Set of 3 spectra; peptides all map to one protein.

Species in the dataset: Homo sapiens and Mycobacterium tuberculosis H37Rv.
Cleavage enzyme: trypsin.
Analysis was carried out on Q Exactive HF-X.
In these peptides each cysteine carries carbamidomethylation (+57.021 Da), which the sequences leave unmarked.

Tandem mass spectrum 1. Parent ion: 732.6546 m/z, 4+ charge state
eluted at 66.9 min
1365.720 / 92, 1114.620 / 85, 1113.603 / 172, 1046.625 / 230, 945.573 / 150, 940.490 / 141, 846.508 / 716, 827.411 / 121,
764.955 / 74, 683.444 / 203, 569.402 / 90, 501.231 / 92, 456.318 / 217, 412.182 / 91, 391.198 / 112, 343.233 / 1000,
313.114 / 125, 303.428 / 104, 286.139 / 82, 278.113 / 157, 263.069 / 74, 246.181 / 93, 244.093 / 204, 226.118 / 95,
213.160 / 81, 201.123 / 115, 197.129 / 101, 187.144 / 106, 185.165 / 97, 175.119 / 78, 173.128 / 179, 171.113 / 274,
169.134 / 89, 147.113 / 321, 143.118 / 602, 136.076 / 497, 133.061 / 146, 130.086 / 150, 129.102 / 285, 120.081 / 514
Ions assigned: 147.113 y1; 246.181 y2; 343.233 y3; 456.318 y4; 569.402 y5; 683.444 y6; 846.508 y7; 945.573 y8; 1046.625 y9; 171.113 b2; 286.139 b3; 501.231 b5; 1113.603 b10; 129.102 y1-H2O; 130.086 y1-NH3; 940.490 b9-NH3; 143.118 a2; 169.134 int(PV-CO); 173.128 int(LS-CO); 185.165 int(VL-CO); 197.129 int(PV); 201.123 int(LS); 213.160 int(VL); 244.093 int(DQ); 278.113 int(YN); 391.198 int(YNL); 136.076 Imm-Y
Top candidate: AVDQSVLLMRPEAELSAATVYNLLPVK
Reliability: high

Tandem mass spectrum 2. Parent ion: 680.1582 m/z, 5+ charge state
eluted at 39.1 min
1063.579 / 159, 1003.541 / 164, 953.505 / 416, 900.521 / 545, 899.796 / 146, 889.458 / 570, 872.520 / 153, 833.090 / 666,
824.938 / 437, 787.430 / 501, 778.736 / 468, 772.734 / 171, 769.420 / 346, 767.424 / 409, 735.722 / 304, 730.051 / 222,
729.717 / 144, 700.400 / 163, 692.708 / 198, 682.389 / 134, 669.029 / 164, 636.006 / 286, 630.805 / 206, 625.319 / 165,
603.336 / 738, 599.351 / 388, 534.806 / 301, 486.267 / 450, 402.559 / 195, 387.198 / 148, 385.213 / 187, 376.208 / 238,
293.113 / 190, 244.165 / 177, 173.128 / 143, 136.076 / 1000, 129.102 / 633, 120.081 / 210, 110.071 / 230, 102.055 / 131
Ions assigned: 534.806 y8 2+; 603.336 y9 2+; 402.559 y9 3+; 767.424 y12 2+; 824.938 y13 2+; 889.458 y14 2+; 953.505 y15 2+; 636.006 y15 3+; 669.029 y16 3+; 692.708 y17 3+; 735.722 y18 3+; 778.736 y19 3+; 833.090 y20 3+; 899.796 y22 3+; 387.198 b3; 486.267 b4; 599.351 b5; 700.400 b6; 787.430 b7; 900.521 b8; 1063.579 b9; 682.389 b6-H2O; 769.420 b7-H2O; 385.213 b7-H2O 2+; 872.520 a8; 293.113 int(YE); 102.055 Imm-E; 110.071 Imm-H; 136.076 Imm-Y
Top candidate: RTEVLTSLYEEAVKEDNTIHWTRPQKPR
Reliability: high

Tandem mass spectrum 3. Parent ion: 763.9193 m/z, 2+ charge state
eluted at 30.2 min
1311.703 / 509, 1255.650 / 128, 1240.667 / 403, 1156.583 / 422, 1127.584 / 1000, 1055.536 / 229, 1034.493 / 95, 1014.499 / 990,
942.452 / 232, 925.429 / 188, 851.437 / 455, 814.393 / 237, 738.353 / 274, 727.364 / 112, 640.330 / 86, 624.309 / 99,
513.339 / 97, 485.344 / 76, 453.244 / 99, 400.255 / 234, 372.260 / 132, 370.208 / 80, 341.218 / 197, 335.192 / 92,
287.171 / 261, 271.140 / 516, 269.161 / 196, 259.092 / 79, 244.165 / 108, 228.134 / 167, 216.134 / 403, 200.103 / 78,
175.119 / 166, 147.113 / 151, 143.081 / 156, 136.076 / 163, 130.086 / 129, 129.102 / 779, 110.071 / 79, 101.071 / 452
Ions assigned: 175.119 y1; 624.309 y5; 738.353 y6; 851.437 y7; 1014.499 y8; 1127.584 y9; 1240.667 y10; 1311.703 y11; 216.134 b2; 287.171 b3; 400.255 b4; 513.339 b5; 269.161 b3-H2O; 372.260 a4; 485.344 a5; 228.134 int(LN); 101.071 Imm-Q; 136.076 Imm-Y
Top candidate: SKAILYLNTGYQR
Reliability: high

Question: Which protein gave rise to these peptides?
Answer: Alpha-2-macroglobulin (A2M, Q7SIH1, Bos taurus).